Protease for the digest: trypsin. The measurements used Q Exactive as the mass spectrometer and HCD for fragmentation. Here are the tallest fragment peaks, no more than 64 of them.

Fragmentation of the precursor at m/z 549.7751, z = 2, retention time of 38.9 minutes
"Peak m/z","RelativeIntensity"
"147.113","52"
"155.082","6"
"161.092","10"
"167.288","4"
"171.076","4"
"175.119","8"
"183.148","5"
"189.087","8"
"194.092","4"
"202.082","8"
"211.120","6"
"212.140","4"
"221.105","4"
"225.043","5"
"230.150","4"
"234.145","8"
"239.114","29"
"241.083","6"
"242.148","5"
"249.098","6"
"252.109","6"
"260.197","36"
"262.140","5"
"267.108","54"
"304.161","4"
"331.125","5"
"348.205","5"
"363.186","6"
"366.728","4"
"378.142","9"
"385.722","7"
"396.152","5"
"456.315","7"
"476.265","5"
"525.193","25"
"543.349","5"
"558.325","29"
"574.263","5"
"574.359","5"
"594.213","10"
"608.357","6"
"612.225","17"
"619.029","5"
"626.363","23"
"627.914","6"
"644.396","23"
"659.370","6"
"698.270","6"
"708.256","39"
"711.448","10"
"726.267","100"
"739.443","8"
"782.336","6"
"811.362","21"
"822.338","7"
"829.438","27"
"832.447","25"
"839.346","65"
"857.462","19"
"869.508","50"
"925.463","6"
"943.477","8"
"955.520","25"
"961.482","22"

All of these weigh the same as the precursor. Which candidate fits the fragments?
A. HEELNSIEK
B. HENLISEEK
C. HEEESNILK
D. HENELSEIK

Answer: C
Counting the matched b and y ions gives 6 for A, 5 for B, 11 for C and 7 for D.

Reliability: 99%
Explained peaks: 726.267 -> b_6 | 839.346 -> b_7 | 267.108 -> b_2 | 147.113 -> y_1 | 708.256 -> b_6-H2O | 260.197 -> y_2 | 239.114 -> a_2 | 832.447 -> y_7 | 525.193 -> b_4 | 961.482 -> y_8 | 811.362 -> a_7 | 612.225 -> b_5 | 594.213 -> b_5-H2O | 378.142 -> b_3-H2O | 202.082 -> internal SN | 943.477 -> y_8-H2O | 698.270 -> a_6 | 249.098 -> b_2-H2O | 396.152 -> b_3 | 574.359 -> y_5 | 331.125 -> internal ESN